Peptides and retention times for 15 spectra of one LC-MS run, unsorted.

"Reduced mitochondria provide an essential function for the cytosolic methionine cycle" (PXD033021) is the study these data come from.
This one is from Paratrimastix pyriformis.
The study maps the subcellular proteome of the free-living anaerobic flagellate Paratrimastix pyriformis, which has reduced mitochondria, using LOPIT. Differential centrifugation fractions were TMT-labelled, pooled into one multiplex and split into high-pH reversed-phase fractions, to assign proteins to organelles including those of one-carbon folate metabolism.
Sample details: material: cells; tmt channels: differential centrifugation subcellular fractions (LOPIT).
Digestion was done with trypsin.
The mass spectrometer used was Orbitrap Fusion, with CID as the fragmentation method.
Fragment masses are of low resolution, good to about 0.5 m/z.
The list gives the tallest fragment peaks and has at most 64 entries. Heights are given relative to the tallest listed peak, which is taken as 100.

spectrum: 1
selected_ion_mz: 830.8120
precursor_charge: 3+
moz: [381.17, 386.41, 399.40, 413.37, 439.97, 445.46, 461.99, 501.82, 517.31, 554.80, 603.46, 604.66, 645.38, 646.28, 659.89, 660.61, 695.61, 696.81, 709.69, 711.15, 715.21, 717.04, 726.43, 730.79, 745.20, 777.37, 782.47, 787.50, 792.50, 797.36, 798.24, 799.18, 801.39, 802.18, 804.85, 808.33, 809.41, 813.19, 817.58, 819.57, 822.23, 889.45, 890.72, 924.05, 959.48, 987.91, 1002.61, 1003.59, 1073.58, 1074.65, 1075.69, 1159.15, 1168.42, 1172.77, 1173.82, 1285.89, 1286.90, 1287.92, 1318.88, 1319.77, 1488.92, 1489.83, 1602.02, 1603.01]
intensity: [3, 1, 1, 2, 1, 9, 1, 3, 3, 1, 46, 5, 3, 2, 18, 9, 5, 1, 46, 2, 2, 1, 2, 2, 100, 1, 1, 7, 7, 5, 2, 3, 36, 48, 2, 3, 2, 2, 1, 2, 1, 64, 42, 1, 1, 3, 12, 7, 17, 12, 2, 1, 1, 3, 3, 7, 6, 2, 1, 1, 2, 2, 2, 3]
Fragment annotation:
ion	m/z
y(4)+	517.31
y(5)+	645.38
y(6)+	792.50
y(7)+	889.45
y(7)++	445.46
y(8)+	1002.61
y(8)++	501.82
y(9)+	1073.58
y(10)+	1172.77
y(11)+	1285.89
b(9)++	603.46
b(10)++	659.89
b(11)++	709.69
b(12)+	1488.92
b(12)++	745.20
b(13)+	1602.02
b(13)++	801.39
b(16)++	987.91
y(8)+ 13C	1003.59
y(9)+ 13C	1074.65
y(10)+ 13C	1173.82
y(11)+ 13C	1286.90
b(13)+ 13C	1603.01
Top candidate: [TMT6plex]-RPGWVPPADLVALPFQTQIR, firm
RT: 137.2 min

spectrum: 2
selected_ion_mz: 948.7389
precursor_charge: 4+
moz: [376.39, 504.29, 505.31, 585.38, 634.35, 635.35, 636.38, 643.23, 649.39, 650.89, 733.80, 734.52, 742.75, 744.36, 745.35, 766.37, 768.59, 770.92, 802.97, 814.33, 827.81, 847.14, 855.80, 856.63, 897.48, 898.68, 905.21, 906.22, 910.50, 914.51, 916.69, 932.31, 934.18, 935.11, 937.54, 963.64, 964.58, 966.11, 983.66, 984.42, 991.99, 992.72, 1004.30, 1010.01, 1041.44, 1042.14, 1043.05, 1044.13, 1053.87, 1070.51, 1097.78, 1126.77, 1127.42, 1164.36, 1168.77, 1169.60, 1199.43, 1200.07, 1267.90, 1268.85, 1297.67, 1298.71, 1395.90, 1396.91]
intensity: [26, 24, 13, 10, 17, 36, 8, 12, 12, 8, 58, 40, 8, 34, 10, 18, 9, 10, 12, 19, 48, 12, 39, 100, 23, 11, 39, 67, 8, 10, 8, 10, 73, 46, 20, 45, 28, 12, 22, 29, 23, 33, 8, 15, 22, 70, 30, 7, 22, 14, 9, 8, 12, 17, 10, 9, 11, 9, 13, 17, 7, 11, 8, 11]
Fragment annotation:
ion	m/z
y(1)+	376.39
y(2)+	504.29
y(3)+	635.35
y(4)+	766.37
y(5)+	897.48
y(9)+	1297.67
y(9)++	649.39
y(11)++	770.92
y(15)++	934.18
y(16)++	983.66
y(20)++	1199.43
b(4)+	643.23
b(5)+	744.36
b(9)+	1168.77
b(11)+	1395.90
b(16)++	963.64
b(17)++	991.99
b(18)++	1041.44
b(19)++	1070.51
b(20)++	1126.77
y(3)+ 13C	636.38
b(5)+ 13C	745.35
b(9)+ 13C	1169.60
Top candidate: [TMT6plex]-DGQLTPVEVVQAC[Carbamidomethyl]SLVGVGIDQPTAMMMMQK[TMT6plex], firm
RT: 167.3 min

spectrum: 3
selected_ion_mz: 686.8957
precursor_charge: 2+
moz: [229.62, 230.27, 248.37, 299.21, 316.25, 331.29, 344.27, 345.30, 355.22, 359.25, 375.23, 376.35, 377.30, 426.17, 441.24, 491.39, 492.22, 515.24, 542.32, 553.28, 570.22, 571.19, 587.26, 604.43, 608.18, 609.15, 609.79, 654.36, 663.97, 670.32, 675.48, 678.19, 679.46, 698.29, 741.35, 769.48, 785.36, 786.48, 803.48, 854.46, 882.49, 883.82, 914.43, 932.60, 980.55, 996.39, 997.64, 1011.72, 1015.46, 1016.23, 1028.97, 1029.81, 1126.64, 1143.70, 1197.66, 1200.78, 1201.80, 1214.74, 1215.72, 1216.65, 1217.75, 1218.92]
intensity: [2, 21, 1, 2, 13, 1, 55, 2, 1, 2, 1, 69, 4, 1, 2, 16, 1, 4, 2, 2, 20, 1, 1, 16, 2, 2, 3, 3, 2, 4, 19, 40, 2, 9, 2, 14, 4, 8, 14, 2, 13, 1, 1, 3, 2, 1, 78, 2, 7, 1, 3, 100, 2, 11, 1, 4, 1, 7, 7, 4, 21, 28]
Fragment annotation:
ion	m/z
y(1)+	376.35
y(2)+	491.39
y(3)+	604.43
y(4)+	675.48
y(5)+	803.48
y(6)+	932.60
y(7)+	1029.81
b(1)+	344.27
b(3)+	570.22
b(4)+	698.29
b(5)+	769.48
b(6)+	882.49
b(7)+	997.64
y(5)-NH3+	786.48
y(7)-H2O+	1011.72
b(7)-NH3+	980.55
a(1)+	316.25
a(3)+	542.32
prec-H2O++	678.19
y(1)+ 13C	377.30
y(2)+ 13C	492.22
b(3)+ 13C	571.19
Top candidate: [TMT6plex]-NPEQAIDK[TMT6plex], firm
RT: 66.3 min

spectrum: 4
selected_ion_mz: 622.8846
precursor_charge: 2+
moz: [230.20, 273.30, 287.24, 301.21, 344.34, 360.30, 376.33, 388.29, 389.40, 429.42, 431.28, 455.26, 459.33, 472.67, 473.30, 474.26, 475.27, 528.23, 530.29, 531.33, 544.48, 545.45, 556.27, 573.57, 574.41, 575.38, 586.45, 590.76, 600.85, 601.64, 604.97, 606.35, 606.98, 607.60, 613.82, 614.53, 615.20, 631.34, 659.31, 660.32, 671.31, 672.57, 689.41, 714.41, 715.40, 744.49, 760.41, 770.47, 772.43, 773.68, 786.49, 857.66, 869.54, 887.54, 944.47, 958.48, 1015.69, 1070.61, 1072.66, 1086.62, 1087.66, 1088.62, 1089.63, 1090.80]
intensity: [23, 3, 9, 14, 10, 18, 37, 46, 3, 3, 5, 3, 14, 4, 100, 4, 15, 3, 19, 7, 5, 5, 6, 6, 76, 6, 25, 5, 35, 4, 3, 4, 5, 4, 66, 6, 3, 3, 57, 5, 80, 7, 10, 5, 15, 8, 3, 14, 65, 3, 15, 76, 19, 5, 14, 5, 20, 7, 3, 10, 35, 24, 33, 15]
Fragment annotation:
ion	m/z
y(1)+	376.33
y(2)+	473.30
y(3)+	586.45
y(4)+	715.40
y(5)+	786.49
y(6)+	857.66
y(6)++	429.42
y(7)+	944.47
b(1)+	301.21
b(2)+	388.29
b(3)+	459.33
b(4)+	530.29
b(5)+	659.31
b(6)+	772.43
b(7)+	869.54
y(2)-H2O+	455.26
a(1)+	273.30
a(2)+	360.30
a(3)+	431.28
a(5)+	631.34
a(6)+	744.49
prec-H2O++	613.82
b(2)+ 13C	389.40
y(2)+ 13C	474.26
b(4)+ 13C	531.33
b(5)+ 13C	660.32
Top candidate: [TMT6plex]-ASAAEIPK[TMT6plex], firm
RT: 67.2 min

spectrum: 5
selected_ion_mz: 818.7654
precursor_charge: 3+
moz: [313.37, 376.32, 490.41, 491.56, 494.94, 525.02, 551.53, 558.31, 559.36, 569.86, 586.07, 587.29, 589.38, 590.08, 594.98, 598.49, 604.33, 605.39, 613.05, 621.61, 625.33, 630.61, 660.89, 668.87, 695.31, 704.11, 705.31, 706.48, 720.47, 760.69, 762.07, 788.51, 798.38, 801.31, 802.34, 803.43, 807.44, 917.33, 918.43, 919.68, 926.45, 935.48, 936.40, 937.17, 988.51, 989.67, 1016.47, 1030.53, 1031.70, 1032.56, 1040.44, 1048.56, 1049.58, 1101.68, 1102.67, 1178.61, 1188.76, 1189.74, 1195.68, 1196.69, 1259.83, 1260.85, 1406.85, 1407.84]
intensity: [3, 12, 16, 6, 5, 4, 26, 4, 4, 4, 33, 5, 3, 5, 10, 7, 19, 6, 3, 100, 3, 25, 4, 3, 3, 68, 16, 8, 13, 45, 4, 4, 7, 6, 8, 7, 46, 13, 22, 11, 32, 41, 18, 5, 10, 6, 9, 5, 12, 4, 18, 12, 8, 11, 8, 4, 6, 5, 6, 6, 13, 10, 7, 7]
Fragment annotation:
ion	m/z
y(1)+	376.32
y(2)+	490.41
y(3)+	604.33
y(6)+	935.48
y(7)+	1048.56
y(7)++	525.02
y(8)+	1195.68
y(8)++	598.49
b(3)+	558.31
b(7)+	988.51
b(8)+	1101.68
b(8)++	551.53
b(9)+	1188.76
b(9)++	594.98
b(10)+	1259.83
b(10)++	630.61
b(11)+	1406.85
b(11)++	704.11
b(12)++	760.69
b(15)++	926.45
b(17)++	1040.44
y(6)-NH3+	918.43
y(7)-H2O+	1030.53
y(8)-NH3+	1178.61
b(9)-H2O++	586.07
b(10)-H2O++	621.61
b(15)-H2O++ or y(6)-H2O+	917.33
y(2)+ 13C	491.56
y(3)+ 13C	605.39
y(6)+ 13C	936.40
b(7)+ 13C	989.67
y(7)+ 13C	1049.58
b(8)+ 13C	1102.67
b(9)+ 13C	1189.74
y(8)+ 13C	1196.69
b(10)+ 13C	1260.85
b(11)+ 13C	1407.84
Top candidate: [TMT6plex]-VTQSLDDLSAFIDDTNNK[TMT6plex], firm
RT: 147.8 min

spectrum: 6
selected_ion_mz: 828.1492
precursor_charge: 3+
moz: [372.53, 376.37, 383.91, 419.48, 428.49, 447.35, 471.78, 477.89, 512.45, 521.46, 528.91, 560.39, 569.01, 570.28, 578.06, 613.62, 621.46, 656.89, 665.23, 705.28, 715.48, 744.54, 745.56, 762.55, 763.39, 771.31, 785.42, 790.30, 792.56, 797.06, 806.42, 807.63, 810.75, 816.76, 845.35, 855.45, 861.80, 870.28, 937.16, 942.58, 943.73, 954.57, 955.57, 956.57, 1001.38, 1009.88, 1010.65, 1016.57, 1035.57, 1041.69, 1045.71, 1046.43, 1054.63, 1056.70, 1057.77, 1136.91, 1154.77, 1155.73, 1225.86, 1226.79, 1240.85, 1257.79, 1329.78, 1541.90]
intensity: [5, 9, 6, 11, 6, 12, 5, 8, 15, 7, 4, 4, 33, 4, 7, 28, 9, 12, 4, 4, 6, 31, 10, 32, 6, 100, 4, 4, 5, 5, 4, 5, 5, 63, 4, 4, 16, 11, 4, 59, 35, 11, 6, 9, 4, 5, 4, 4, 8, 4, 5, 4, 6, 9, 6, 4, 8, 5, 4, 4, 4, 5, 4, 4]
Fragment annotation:
ion	m/z
y(1)+	376.37
y(2)+	447.35
y(3)+	560.39
y(5)+	744.54
y(7)+	942.58
y(8)+	1056.70
y(8)++	528.91
y(10)+	1257.79
b(4)+	570.28
b(7)+	855.45
b(8)+	954.57
b(9)+	1041.69
b(10)+	1154.77
b(10)++	578.06
b(11)+	1225.86
b(11)++	613.62
b(12)++	656.89
b(14)++	771.31
b(16)++	870.28
b(10)-H2O++	569.01
y(5)+ 13C	745.56
y(7)+ 13C	943.73
b(8)+ 13C	955.57
y(8)+ 13C	1057.77
b(10)+ 13C	1155.73
Top candidate: [TMT6plex]-AAPTLTAVSIASNNPTPSLAK[TMT6plex], firm
RT: 118.0 min

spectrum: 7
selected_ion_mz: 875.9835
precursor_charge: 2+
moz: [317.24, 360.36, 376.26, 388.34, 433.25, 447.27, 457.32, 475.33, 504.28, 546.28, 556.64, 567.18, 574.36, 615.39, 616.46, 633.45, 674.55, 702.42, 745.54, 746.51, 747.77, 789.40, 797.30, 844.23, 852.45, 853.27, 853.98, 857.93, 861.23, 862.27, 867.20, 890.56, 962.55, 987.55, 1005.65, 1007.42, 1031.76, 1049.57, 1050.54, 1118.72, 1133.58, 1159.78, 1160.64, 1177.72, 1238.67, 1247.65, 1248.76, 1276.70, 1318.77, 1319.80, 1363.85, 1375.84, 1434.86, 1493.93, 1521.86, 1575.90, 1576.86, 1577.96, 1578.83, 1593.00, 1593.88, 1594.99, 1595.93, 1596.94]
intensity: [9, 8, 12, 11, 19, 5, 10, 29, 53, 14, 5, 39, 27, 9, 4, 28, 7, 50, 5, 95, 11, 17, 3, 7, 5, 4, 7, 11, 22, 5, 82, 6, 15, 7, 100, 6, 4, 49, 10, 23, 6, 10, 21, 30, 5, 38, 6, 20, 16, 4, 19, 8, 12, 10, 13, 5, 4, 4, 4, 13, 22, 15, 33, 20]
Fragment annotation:
ion	m/z
y(1)+	376.26
y(2)+	433.25
y(3)+	504.28
y(4)+	633.45
y(5)+	746.51
y(7)+	962.55
y(8)+	1049.57
y(9)+	1177.72
y(10)+	1276.70
y(11)+	1363.85
y(12)+	1434.86
b(1)+	317.24
b(2)+	388.34
b(3)+	475.33
b(4)+	574.36
b(5)+	702.42
b(6)+	789.40
b(7)+	890.56
b(8)+	1005.65
b(9)+	1118.72
b(10)+	1247.65
b(11)+	1318.77
b(12)+	1375.84
y(4)-H2O+	615.39
y(8)-H2O+	1031.76
y(9)-H2O+	1159.78
y(9)-NH3+	1160.64
b(3)-H2O+	457.32
b(8)-H2O+	987.55
a(2)+	360.36
a(3)+	447.27
a(4)+	546.28
a(5)+	674.55
prec-H2O++	867.20
y(8)+ 13C	1050.54
b(10)+ 13C	1248.76
b(11)+ 13C	1319.80
Top candidate: [TMT6plex]-SASVQSTDIEAGK[TMT6plex], firm
RT: 69.7 min

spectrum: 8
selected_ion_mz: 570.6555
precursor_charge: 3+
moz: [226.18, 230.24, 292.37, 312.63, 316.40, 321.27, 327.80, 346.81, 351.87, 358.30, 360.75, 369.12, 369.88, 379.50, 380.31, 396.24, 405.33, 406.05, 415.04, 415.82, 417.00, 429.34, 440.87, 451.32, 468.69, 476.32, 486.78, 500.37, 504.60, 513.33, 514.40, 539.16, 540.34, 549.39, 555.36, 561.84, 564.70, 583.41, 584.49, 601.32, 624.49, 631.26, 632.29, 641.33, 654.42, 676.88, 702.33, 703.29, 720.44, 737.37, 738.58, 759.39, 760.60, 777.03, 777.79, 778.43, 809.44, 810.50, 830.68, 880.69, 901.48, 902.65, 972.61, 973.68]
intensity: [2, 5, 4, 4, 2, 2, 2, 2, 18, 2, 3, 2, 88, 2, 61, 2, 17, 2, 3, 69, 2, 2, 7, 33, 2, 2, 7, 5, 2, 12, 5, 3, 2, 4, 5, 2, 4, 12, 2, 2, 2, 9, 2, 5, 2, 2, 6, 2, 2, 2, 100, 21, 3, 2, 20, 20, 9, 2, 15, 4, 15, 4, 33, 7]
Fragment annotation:
ion	m/z
y(2)+	513.33
y(4)+	738.58
y(4)++	369.88
y(5)+	809.44
y(5)++	405.33
y(6)+	880.69
y(6)++	440.87
y(7)++	476.32
y(12)++	676.88
b(3)+	500.37
b(4)+	631.26
b(5)+	702.33
b(5)++	351.87
b(6)+	759.39
b(6)++	380.31
b(7)+	830.68
b(7)++	415.82
b(8)+	901.48
b(8)++	451.32
b(9)+	972.61
b(9)++	486.78
b(12)++	778.43
y(4)-H2O+	720.44
y(2)+ 13C	514.40
b(4)+ 13C	632.29
b(5)+ 13C	703.29
y(5)+ 13C	810.50
b(8)+ 13C	902.65
b(9)+ 13C	973.68
Top candidate: [TMT6plex]-QAAMAGAAAPQK[TMT6plex]H, firm
RT: 50.7 min

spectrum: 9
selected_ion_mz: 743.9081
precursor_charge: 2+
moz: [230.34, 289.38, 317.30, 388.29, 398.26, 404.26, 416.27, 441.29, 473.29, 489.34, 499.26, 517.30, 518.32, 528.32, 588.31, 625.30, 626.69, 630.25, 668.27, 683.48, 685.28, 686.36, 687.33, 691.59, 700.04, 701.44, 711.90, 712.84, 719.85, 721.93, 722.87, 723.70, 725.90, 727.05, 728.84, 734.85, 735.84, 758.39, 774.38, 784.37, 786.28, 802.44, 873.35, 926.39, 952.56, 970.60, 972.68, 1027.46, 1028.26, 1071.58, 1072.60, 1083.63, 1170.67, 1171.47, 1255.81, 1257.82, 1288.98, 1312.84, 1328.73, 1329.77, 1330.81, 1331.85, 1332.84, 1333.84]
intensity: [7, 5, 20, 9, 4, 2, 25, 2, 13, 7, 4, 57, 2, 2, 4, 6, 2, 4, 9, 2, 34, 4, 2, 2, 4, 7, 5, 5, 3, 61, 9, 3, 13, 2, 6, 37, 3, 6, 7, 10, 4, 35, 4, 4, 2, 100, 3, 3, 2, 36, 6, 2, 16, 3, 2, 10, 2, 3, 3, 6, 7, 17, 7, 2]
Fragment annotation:
ion	m/z
y(4)+	404.26
y(6)+	588.31
y(7)+	685.28
y(10)+	970.60
y(11)+	1071.58
y(12)+	1170.67
b(1)+	317.30
b(2)+	416.27
b(3)+	517.30
b(5)+	701.44
b(6)+	802.44
b(9)+	1083.63
b(11)+	1255.81
b(12)+	1312.84
y(5)-H2O+	473.29
y(7)-NH3+	668.27
y(10)-H2O+	952.56
b(2)-H2O+	398.26
b(3)-H2O+	499.26
b(5)-H2O+	683.48
b(6)-H2O+	784.37
a(1)+	289.38
a(2)+	388.29
a(3)+	489.34
prec-H2O++	734.85
b(3)+ 13C	518.32
y(7)+ 13C	686.36
y(11)+ 13C	1072.60
Top candidate: [TMT6plex]-SVTPSTPPSTAGR, firm
RT: 53.2 min

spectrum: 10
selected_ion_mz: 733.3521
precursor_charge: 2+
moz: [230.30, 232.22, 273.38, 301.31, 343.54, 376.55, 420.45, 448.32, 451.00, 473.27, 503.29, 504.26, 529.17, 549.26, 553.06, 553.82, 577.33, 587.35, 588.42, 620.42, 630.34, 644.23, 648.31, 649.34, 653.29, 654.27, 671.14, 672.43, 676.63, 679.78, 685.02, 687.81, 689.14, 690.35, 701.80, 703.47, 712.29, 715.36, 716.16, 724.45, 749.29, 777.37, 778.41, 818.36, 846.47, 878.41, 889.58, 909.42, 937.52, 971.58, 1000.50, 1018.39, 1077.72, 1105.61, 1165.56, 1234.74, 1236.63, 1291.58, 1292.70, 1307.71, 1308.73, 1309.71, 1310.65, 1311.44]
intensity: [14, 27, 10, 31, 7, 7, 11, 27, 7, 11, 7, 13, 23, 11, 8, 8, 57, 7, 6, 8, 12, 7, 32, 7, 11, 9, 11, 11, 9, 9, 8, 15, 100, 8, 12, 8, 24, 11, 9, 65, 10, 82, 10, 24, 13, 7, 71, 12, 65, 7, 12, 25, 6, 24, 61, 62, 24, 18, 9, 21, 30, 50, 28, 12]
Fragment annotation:
ion	m/z
y(2)+	232.22
y(5)+	529.17
y(6)+	689.14
y(7)+	818.36
y(8)+	889.58
y(9)+	1018.39
y(10)+	1165.56
b(1)+	301.31
b(2)+	448.32
b(3)+	577.33
b(4)+	648.31
b(5)+	777.37
b(6)+	937.52
b(8)+	1105.61
b(9)+	1234.74
b(10)+	1291.58
y(9)-H2O+	1000.50
b(4)-H2O+	630.34
a(1)+	273.38
a(2)+	420.45
a(3)+	549.26
a(4)+	620.42
a(6)+	909.42
prec-H2O++	724.45
b(4)+ 13C	649.34
b(5)+ 13C	778.41
b(10)+ 13C	1292.70
Top candidate: [TMT6plex]-AFEAEC[Carbamidomethyl]PAEGR, firm
RT: 63.0 min

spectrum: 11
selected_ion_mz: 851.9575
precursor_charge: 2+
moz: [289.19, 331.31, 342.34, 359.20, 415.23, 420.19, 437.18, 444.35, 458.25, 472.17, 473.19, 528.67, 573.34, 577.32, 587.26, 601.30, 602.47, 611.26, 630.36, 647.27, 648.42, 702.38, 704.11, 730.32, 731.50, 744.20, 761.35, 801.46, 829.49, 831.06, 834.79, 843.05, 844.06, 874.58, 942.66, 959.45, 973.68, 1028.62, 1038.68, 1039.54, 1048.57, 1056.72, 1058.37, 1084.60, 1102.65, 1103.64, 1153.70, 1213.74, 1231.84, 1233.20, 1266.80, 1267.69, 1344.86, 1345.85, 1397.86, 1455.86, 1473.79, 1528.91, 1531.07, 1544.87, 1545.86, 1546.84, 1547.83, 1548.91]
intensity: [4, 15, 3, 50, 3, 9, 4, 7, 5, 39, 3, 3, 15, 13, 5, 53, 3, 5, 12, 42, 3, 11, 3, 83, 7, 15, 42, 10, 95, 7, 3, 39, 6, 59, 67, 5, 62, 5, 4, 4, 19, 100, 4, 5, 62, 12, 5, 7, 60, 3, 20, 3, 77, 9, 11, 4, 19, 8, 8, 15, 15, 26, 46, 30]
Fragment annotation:
ion	m/z
y(3)+	437.18
y(5)+	647.27
y(6)+	761.35
y(7)+	874.58
y(8)+	973.68
y(9)+	1102.65
y(10)+	1231.84
y(11)+	1344.86
b(1)+	359.20
b(2)+	472.17
b(3)+	601.30
b(4)+	730.32
b(5)+	829.49
b(6)+	942.66
b(7)+	1056.72
b(8)+	1153.70
b(9)+	1266.80
b(10)+	1397.86
b(11)+	1528.91
y(2)-NH3+	289.19
y(3)-NH3+	420.19
y(5)-NH3+	630.36
y(9)-H2O+	1084.60
y(10)-H2O+	1213.74
b(7)-H2O+	1038.68
a(1)+	331.31
a(2)+	444.35
a(3)+	573.34
a(4)+	702.38
a(5)+	801.46
a(7)+	1028.62
prec-H2O++	843.05
b(2)+ 13C	473.19
b(3)+ 13C	602.47
y(5)+ 13C	648.42
b(4)+ 13C	731.50
y(9)+ 13C	1103.64
b(9)+ 13C	1267.69
y(11)+ 13C	1345.85
Top candidate: [TMT6plex]-ELEEVINPIMMR, firm
RT: 131.5 min

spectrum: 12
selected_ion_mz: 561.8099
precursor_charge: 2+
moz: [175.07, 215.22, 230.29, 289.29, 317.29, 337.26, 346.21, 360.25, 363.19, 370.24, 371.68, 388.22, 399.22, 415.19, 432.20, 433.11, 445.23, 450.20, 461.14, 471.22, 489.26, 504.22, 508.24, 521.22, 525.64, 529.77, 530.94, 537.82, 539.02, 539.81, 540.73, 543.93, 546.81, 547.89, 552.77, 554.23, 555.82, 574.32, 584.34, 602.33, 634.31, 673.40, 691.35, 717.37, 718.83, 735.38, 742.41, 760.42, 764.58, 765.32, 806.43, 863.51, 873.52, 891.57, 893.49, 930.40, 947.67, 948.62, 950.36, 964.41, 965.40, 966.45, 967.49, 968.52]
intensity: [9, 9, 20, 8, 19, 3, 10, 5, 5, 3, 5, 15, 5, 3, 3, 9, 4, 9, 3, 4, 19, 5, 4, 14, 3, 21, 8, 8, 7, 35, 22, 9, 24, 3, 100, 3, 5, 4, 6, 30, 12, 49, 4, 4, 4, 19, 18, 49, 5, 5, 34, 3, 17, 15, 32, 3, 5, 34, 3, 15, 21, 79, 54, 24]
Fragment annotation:
ion	m/z
y(1)+	175.07
y(3)+	363.19
y(4)+	450.20
y(5)+	521.22
y(6)+	634.31
y(7)+	735.38
y(8)+	806.43
b(1)+	317.29
b(2)+	388.22
b(3)+	489.26
b(4)+	602.33
b(5)+	673.40
b(6)+	760.42
b(7)+	891.57
b(8)+	948.62
y(3)-NH3+	346.21
y(4)-H2O+	432.20
y(4)-NH3+	433.11
y(5)-NH3+	504.22
y(7)-H2O+	717.37
b(2)-H2O+	370.24
b(3)-H2O+	471.22
b(4)-H2O+	584.34
b(6)-H2O+	742.41
b(7)-H2O+	873.52
b(8)-H2O+	930.40
a(1)+	289.29
a(2)+	360.25
a(7)+	863.51
prec-H2O++	552.77
Top candidate: [TMT6plex]-SATLASMGR, firm
RT: 59.6 min

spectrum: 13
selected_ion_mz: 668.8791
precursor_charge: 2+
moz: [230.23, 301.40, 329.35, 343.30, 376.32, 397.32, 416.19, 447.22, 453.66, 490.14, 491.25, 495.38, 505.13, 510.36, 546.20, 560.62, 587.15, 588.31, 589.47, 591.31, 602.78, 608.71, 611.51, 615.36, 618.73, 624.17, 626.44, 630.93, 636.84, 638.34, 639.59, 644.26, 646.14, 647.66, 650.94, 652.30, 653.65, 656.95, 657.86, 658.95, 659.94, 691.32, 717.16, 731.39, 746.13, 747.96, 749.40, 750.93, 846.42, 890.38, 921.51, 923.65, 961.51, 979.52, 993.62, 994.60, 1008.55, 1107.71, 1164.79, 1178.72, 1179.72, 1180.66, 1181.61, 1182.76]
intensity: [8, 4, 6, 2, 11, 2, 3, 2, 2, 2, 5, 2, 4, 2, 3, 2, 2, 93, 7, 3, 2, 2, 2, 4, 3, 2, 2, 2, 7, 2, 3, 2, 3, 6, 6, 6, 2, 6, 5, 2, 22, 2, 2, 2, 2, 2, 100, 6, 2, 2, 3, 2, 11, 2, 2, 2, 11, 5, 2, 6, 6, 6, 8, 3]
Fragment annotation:
ion	m/z
y(1)+	376.32
y(3)+	652.30
y(4)+	749.40
y(6)+	921.51
y(7)+	1008.55
b(1)+	329.35
b(2)+	416.19
b(4)+	588.31
b(7)+	961.51
y(4)-H2O+	731.39
y(5)-H2O+	846.42
a(1)+	301.40
prec-H2O++	659.94
b(4)+ 13C	589.47
Top candidate: [TMT6plex]-VSGDPFEK[TMT6plex], firm
RT: 87.4 min

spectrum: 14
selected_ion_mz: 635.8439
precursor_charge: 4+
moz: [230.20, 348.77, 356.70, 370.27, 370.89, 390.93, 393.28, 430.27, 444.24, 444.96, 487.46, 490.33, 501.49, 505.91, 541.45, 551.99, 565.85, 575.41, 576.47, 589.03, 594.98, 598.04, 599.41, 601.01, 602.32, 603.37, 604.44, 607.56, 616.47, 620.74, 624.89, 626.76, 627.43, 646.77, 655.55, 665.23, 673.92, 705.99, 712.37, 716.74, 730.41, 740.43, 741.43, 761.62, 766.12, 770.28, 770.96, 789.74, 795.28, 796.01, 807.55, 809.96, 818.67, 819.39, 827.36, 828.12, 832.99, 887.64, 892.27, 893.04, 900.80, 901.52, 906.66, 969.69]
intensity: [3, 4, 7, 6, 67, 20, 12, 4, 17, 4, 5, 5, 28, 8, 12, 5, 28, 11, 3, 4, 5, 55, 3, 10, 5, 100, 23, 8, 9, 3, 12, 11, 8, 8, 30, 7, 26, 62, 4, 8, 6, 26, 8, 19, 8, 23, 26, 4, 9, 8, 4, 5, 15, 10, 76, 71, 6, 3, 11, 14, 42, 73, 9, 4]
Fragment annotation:
ion	m/z
y(4)++	390.93
y(6)++	505.91
y(7)++	541.45
y(8)++	598.04
y(9)++	655.55
y(10)++	705.99
y(11)++	770.28
y(12)++	827.36
y(13)++	900.80
y(14)++	969.69
b(1)+	393.28
b(2)+	490.33
b(3)+	603.37
b(4)+	740.43
b(4)++	370.89
b(5)+	887.64
b(5)++	444.24
b(6)++	501.49
b(7)++	565.85
b(8)++	616.47
b(9)++	673.92
b(10)++	730.41
b(11)++	766.12
y(11)-H2O++	761.62
y(12)-H2O++	818.67
b(8)-H2O++	607.56
a(3)+	575.41
b(3)+ 13C	604.44
b(4)+ 13C	741.43
Top candidate: [TMT6plex]-YPLHFNETDLATETFK[TMT6plex]R, firm
RT: 104.5 min

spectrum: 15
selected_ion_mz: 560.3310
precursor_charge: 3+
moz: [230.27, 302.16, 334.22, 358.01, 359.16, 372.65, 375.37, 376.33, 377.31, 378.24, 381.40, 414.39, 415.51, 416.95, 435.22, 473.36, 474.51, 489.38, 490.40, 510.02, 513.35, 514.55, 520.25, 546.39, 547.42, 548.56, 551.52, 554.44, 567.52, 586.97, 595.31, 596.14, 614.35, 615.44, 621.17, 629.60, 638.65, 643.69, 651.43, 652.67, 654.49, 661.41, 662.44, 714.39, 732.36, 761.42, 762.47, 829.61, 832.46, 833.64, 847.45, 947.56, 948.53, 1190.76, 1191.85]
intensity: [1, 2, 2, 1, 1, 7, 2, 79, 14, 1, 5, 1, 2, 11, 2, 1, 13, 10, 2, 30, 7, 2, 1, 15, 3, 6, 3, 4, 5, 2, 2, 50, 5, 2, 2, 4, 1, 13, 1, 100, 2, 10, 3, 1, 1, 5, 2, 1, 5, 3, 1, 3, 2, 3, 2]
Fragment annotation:
ion	m/z
y(1)+	376.33
y(2)+	489.38
y(3)+	546.39
y(4)+	661.41
y(6)+	847.45
b(3)+	513.35
b(4)+	614.35
b(5)+	761.42
b(6)+	832.46
b(6)++	416.95
b(7)+	947.56
b(7)++	474.51
b(8)++	510.02
b(9)++	567.52
b(10)+	1190.76
b(10)++	596.14
b(11)++	652.67
b(10)-H2O++	586.97
b(11)-H2O++	643.69
prec-H2O+++	554.44
y(1)+ 13C	377.31
y(2)+ 13C	490.40
y(3)+ 13C	547.42
b(4)+ 13C	615.44
y(4)+ 13C	662.44
b(5)+ 13C	762.47
b(6)+ 13C	833.64
b(7)+ 13C	948.53
b(10)+ 13C	1191.85
Top candidate: [TMT6plex]-AIVTFADADGLK[TMT6plex], firm
RT: 119.2 min